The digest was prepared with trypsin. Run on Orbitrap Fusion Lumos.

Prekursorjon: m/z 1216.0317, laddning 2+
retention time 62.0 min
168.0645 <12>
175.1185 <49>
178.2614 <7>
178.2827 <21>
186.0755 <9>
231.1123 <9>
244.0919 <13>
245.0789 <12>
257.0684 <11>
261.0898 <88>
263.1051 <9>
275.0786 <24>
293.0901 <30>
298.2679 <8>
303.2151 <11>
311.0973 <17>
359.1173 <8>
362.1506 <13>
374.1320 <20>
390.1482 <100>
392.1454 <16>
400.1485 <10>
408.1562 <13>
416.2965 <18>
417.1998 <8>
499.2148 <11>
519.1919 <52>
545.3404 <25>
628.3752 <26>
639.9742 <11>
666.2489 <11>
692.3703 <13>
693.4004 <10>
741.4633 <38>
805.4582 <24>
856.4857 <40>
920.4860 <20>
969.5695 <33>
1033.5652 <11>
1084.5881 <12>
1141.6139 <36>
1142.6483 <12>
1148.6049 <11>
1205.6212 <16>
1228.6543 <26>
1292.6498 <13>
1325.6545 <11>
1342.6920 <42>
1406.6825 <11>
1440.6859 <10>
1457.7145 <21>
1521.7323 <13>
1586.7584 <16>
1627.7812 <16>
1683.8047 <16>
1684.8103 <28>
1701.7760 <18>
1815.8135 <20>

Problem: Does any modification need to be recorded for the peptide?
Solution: Yes, the peptide has cyclisation to pyroglutamate on the N-terminus and oxidation on M16.

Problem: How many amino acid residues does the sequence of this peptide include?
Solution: Residues: 20.

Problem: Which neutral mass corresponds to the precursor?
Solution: M = (m/z − 1.00728) × 2 = 2430.049 Da.

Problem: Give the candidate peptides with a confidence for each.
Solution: [-17.0265]-QFMEFDEDNSGDIDIM[+15.9949]ELKR (confidence 99%)

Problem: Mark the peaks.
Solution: y1 at 175.12, a2 at 231.11, y2 at 303.22, internal EDN at 359.12, a3 at 362.15, internal DNSG at 374.13, b3 at 390.15, internal EFD at 392.15, internal FME at 408.16, y3 at 416.30, b4 at 519.19, y4 at 545.34, y5-CH4SO at 628.38, b5 at 666.25, y5 at 692.37, y6-CH4SO at 741.46, y6 at 805.46, y7-CH4SO at 856.49, y7 at 920.49, y8-CH4SO at 969.57, y8 at 1033.57, y10-CH4SO at 1141.61, y9 at 1148.60, y10 at 1205.62, y11-CH4SO at 1228.65, y11 at 1292.65, y12-CH4SO at 1342.69, y12 at 1406.68, y13-CH4SO at 1457.71, y13 at 1521.73, y14-CH4SO at 1586.76

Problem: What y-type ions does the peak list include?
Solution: y1, y2, y3, y4, y5, y6, y7, y8, y9, y10, y11, y12 and y13.

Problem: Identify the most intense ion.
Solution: At m/z 390.1482 the ion is b3, which denotes the first 3 residues (QFM), charge 1+.

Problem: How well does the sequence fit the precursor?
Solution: That is an error of +5.5 ppm, since the calculated m/z is 1216.0250.

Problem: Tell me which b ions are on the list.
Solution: b3, b4 and b5.